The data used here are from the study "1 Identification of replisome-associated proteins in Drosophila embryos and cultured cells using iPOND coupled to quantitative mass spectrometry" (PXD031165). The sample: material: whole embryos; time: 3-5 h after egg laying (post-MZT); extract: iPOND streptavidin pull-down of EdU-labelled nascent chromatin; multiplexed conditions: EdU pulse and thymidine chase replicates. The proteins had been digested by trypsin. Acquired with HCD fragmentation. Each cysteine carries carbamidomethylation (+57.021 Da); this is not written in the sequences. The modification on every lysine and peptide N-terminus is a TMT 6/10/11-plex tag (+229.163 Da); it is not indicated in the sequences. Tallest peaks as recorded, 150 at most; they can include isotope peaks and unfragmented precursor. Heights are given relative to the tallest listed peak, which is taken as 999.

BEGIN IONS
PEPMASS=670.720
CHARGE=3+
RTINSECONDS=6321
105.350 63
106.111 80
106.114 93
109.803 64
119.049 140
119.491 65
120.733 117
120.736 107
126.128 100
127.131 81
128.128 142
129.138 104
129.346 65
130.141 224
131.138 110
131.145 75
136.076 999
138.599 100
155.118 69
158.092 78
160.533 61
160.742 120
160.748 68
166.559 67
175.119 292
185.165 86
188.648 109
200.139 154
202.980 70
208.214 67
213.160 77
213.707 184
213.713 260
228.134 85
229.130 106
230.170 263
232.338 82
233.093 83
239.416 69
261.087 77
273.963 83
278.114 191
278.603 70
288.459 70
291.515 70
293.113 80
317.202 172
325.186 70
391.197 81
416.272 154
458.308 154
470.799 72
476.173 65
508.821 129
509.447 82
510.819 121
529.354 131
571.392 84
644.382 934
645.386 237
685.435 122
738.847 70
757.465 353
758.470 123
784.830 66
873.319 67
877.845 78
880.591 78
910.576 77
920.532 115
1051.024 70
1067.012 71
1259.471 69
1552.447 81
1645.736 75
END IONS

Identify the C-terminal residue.
It is arginine (R).

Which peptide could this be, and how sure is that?
SVLDLYELYNLVIAR
Conf.: very high, 99%

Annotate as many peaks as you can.
y1 175.12, y4 458.31, y5 571.39, y6 685.44, b1 317.20, b2 416.27, b3 529.35, b4 644.38, b5 757.47, b6 920.53, y1-NH3 158.09, y2-NH3 229.13, internal-VL-CO 185.17, internal-NL-CO 200.14, internal-VL 213.16, internal-NL 228.13, internal-YN 278.11, internal-YE 293.11, internal-LYN 391.20, imm(Y) 136.08, tag ion 230.17, reporter ion 126.13, reporter ion 127.13, reporter ion 128.13, reporter ion 129.14, reporter ion 130.14, reporter ion 131.14, reporter ion 131.15, b4 iso1 645.39, b5 iso1 758.47